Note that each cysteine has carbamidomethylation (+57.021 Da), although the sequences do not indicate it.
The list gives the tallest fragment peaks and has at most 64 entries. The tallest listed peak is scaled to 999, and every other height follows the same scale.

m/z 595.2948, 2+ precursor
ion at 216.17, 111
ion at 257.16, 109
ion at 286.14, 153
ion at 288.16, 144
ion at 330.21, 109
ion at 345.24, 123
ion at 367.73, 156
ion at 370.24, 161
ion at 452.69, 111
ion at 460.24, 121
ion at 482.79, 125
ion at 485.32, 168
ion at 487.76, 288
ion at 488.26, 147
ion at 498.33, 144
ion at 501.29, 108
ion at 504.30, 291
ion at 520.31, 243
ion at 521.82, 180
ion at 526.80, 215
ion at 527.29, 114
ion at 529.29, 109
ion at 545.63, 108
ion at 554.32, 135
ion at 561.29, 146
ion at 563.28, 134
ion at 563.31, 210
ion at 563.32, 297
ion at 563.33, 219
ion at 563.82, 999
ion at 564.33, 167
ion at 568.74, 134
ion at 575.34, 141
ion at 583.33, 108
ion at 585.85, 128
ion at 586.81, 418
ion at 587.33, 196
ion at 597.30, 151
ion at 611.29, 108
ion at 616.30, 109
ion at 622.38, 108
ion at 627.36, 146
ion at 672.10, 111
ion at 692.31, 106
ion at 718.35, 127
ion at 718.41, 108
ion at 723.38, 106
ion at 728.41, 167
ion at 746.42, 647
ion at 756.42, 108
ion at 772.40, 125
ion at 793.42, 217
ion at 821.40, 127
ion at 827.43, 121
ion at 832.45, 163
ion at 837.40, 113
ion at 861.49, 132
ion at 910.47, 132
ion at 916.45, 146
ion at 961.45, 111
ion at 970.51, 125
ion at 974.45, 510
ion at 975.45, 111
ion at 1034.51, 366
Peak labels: {"y2 +TH": 257.16, "y3 +L": 370.24, "y4 +K": 498.33, "y5 +E": 627.36, "y6 +E": 756.42, "y7 +A": 827.43, "y8 +M[Oxidation]": 974.45, "y8++": 487.76, "b2 +SK": 216.17, "b5 +M[Oxidation]AE": 563.32, "b6 +E": 692.31, "b9 +KLT": 1034.51, "b3-H2O": 345.24, "b8-NH3": 916.45, "y8 isotope": 975.45}
Suggested sequence: SKM[Oxidation]AEEKLTH (99%)
Modifications: oxidation on M3
Monoisotopic mass: 1188.5809 Da
Matched intensity: 25%
Protein's organism: Homo sapiens
Precursor neutral mass: 1188.575 Da
Order taken from the database: S1-K2

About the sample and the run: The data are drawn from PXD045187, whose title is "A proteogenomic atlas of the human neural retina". The origin of the sample is Homo sapiens. Sample details: material: neural retina; clinical group: healthy (no visual impairment). Protease for the digest: chymotrypsin. MS used: timsTOF Pro 2. MS2 resolution: low (0.5 m/z tolerance).